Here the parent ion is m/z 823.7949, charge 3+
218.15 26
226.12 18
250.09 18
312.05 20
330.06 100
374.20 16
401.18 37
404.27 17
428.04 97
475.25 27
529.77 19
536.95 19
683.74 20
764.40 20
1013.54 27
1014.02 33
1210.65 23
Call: REDLLHGGAHKTNQVLGQALLAK [0.60]; alternatively anything else [0.40]
Peak labels: [(401.18, "b3"), (475.25, "b9++"), (218.15, "y2"), (764.40, "b6")]

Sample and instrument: Proteins were cut into peptides with trypsin.